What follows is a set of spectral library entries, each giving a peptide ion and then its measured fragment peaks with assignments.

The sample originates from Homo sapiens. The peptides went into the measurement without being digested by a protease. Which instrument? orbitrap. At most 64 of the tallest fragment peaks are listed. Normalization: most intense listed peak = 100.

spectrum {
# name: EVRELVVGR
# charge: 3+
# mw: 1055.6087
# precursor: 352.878
mass/charge | I | annotation
----- | ----- | -----
84.044 | 6 | E-H2O immonium
84.082 | 8 | 
84.271 | 1 | 
86.097 | 100 | L/I immonium
100.051 | 2 | 
102.055 | 7 | a1+
102.185 | 1 | 
102.193 | 1 | 
103.076 | 2 | 
112.087 | 2 | R-NH3 immonium
115.087 | 1 | 
116.071 | 3 | 
120.081 | 41 | 
129.103 | 32 | 
132.102 | 1 | 
136.076 | 3 | 
158.093 | 8 | y1-NH3+
166.087 | 6 | 
171.150 | 3 | internal VV-CO
172.108 | 2 | 
175.119 | 21 | y1+
183.113 | 4 | 
197.129 | 1 | 
199.144 | 1 | internal VV
201.124 | 9 | a2+
215.115 | 11 | y2-NH3+
232.141 | 28 | y2+
233.165 | 3 | 
249.098 | 2 | 
274.979 | 4 | 
276.169 | 1 | 
304.367 | 3 | 
314.182 | 4 | 
330.851 | 1 | 
331.209 | 84 | y3+
367.210 | 8 | b3-H2O+
385.221 | 2 | b3+
398.204 | 3 | 
430.277 | 17 | y4+
468.257 | 8 | 
471.740 | 3 | 
486.268 | 1 | a4+
496.252 | 39 | b4-H2O+
514.262 | 10 | b4+
532.440 | 1 | 
538.266 | 2 | 
581.343 | 16 | 
591.327 | 1 | 
599.354 | 6 | a5+
609.336 | 35 | b5-H2O+
627.346 | 15 | b5+
649.288 | 2 | 
667.309 | 22 | 
680.415 | 6 | 
698.417 | 1 | a6+
708.407 | 5 | b6-H2O+
726.417 | 2 | b6+
733.403 | 2 | 
777.391 | 2 | 
795.396 | 5 | 
1042.902 | 1 | 
}
Confidence in the match: 0.99

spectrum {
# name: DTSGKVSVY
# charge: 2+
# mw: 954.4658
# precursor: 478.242
mass/charge | I | annotation
----- | ----- | -----
70.065 | 7 | 
72.081 | 46 | V immonium
74.061 | 13 | T immonium
84.045 | 2 | 
84.081 | 27 | K-NH3 immonium
86.097 | 7 | 
88.040 | 8 | a1+
110.071 | 3 | 
111.056 | 2 | 
119.049 | 1 | 
120.081 | 7 | 
123.044 | 1 | 
126.056 | 5 | 
129.066 | 4 | 
129.102 | 26 | 
136.076 | 51 | Y immonium
143.082 | 2 | 
144.066 | 51 | 
159.113 | 5 | internal VS-CO
165.055 | 56 | 
166.086 | 1 | 
171.077 | 9 | 
182.082 | 100 | y1+
186.124 | 6 | internal GK
187.108 | 4 | internal VS
189.087 | 79 | a2+
199.072 | 17 | b2-H2O+
217.083 | 24 | b2+
219.333 | 2 | 
268.166 | 5 | 
273.156 | 13 | internal SGK
281.150 | 6 | y2+
283.129 | 2 | 
285.190 | 3 | internal GKV
286.104 | 7 | b3-H2O+
337.187 | 4 | 
343.126 | 2 | b4-H2O+
354.213 | 10 | 
364.703 | 2 | 
372.225 | 27 | internal SGKV
441.246 | 8 | 
453.212 | 2 | 
453.284 | 1 | 
459.257 | 14 | 
471.293 | 6 | 
489.227 | 2 | b5+
530.329 | 5 | 
540.318 | 10 | 
552.274 | 2 | 
558.327 | 25 | 
570.289 | 9 | b6-H2O+
588.298 | 7 | b6+
639.306 | 2 | 
640.299 | 3 | 
652.363 | 9 | y6+
657.320 | 15 | b7-H2O+
665.378 | 3 | 
675.335 | 9 | b7+
721.379 | 2 | 
738.382 | 2 | 
739.401 | 26 | y7+
756.384 | 6 | b8-H2O+
774.401 | 3 | b8+
992.685 | 2 | 
}
Confidence in the match: 0.99